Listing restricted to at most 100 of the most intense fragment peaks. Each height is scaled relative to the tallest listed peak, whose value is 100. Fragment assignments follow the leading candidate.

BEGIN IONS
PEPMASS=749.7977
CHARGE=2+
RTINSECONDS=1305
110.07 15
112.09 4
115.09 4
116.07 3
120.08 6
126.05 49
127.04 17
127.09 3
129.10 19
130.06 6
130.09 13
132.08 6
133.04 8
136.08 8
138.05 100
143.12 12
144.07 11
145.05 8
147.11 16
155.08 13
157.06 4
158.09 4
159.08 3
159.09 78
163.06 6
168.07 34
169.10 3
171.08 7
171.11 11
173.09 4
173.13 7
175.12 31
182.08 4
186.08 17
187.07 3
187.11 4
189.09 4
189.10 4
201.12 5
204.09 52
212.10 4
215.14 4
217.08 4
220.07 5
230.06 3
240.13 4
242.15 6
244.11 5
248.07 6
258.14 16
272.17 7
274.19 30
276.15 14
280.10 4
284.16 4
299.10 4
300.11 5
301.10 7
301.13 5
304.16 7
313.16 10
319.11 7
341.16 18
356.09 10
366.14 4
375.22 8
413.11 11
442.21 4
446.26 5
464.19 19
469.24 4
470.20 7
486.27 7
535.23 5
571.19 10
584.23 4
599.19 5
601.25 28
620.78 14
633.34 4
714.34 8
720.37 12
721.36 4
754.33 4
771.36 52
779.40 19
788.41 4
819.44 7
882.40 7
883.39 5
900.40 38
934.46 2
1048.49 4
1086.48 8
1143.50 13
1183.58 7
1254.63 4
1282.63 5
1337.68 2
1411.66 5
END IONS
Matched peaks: {"imm. H": 110.07, "imm. R-NH3": 112.09, "imm. C(cam)": 133.04, "y1-NH3": 158.09, "imm. W": 159.09, "y1": 175.12, "y2": 304.16, "internal PGW": 341.16, "b3": 356.09, "b4": 413.11, "y3": 464.19, "y8-NH3^2": 535.23, "a5": 571.19, "y4-NH3": 584.23, "b5": 599.19, "y4": 601.25, "y10^2": 620.78, "y5": 714.34, "y6-NH3": 754.33, "y6": 771.36, "y7-H2O": 882.40, "y7": 900.40, "y8": 1086.48, "y9": 1143.50}
Possible peptides:
1) C(+39.99)DPGWEGLHC(+57.02)ER (75%)
Precursor neutral mass: 1497.581 Da

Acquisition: Derived from Homo sapiens. Digestion was done with trypsin. Spectra were recorded on Q Exactive using HCD fragmentation.